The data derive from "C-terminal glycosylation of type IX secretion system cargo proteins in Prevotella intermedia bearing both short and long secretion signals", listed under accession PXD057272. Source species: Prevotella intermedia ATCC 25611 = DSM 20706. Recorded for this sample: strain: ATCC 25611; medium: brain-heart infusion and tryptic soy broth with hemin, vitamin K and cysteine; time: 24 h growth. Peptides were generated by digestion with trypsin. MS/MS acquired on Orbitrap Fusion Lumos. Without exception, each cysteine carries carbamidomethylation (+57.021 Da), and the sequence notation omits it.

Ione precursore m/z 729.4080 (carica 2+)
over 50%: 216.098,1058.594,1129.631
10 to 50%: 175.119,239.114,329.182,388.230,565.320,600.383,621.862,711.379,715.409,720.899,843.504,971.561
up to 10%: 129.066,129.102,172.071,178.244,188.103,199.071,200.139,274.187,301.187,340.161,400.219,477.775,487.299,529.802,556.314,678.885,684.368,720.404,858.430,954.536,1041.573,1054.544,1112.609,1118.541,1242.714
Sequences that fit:
1) TNIASQKDLVNVR	confident
Modifications: none
Backbone bonds with an ion: 12 of 12
Residues the ladder does not order: none
Interpreted peaks: 175.119 -> y1 | 274.187 -> y2 | 388.230 -> y3 | 487.299 -> y4 | 600.383 -> y5 | 715.409 -> y6 | 843.504 -> y7 | 971.561 -> y8 | 1058.594 -> y9 | 529.802 -> y9++ | 1129.631 -> y10 | 565.320 -> y10++ | 1242.714 -> y11 | 621.862 -> y11++ | 678.885 -> y12++ | 216.098 -> b2 | 329.182 -> b3 | 400.219 -> b4 | 858.430 -> b8 | 954.536 -> y8-NH3 | 477.775 -> y8-NH3++ | 1041.573 -> y9-NH3 | 1112.609 -> y10-NH3 | 556.314 -> y10-H2O++ | 199.071 -> b2-NH3 | 188.103 -> a2 | 301.187 -> a3 | 720.404 -> parent-H2O++ | 720.899 -> parent-NH3++